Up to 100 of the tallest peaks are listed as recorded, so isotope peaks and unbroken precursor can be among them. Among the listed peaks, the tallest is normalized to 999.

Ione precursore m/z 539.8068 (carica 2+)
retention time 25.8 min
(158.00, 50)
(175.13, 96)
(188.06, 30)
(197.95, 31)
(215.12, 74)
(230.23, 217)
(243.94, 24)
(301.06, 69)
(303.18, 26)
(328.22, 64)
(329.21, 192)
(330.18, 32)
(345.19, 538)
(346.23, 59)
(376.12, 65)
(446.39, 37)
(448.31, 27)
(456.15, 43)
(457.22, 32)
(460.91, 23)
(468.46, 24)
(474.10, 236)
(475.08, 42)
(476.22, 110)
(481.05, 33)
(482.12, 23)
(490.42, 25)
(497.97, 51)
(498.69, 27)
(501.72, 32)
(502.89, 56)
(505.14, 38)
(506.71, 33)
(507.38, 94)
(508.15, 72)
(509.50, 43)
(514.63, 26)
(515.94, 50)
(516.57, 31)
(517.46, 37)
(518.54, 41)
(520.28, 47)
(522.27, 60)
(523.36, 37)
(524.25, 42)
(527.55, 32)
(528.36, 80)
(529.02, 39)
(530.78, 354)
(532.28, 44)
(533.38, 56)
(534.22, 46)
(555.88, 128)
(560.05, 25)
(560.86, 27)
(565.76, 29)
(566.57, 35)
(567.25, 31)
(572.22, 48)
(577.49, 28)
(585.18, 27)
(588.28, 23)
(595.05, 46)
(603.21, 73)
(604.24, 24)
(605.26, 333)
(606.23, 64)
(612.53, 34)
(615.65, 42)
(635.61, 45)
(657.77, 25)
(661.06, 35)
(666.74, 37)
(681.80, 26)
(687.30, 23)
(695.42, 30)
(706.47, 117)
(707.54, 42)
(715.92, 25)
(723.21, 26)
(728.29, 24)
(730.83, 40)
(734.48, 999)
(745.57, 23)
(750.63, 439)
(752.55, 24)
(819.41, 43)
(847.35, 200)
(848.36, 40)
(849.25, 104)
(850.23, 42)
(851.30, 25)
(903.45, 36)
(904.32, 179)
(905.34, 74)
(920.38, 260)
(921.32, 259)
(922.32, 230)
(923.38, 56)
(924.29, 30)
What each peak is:
175.13,y1+
345.19,y3+
474.10,y4+
603.21,y5+
329.21,b1+
476.22,b2+
605.26,b3+
734.48,b4+
847.35,b5+
904.32,b6+
158.00,y1-NH3+
456.15,y4-H2O+
585.18,y5-H2O+
448.31,a2+
530.78,p-H2O++
475.08,y4+ 13C
604.24,y5+ 13C
606.23,b3+ 13C
848.36,b5+ 13C
905.34,b6+ 13C
Sequences that fit:
* (tmt)-VFEEIGR [99%]
Precursor mass error: -2.9 ppm
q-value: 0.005
Protein: Peroxisomal multifunctional enzyme type 2 (HSD17B4, P51659)
Position in protein: 627-633
Protein's organism: Homo sapiens
Residues whose order the peaks leave open: none

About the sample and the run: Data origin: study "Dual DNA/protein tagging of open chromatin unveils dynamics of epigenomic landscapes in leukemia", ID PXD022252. Taxon: Homo sapiens. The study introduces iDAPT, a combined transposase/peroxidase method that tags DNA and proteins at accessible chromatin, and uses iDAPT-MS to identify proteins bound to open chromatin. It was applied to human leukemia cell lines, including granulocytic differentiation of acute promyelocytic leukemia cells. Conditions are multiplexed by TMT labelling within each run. Recorded for this sample: material: nuclear lysate; extract: streptavidin enrichment of biotin-tagged chromatin proteins. The digesting enzyme was trypsin. These are CID spectra acquired on LTQ Orbitrap. The fragment scans are low resolution (about ±0.5 m/z).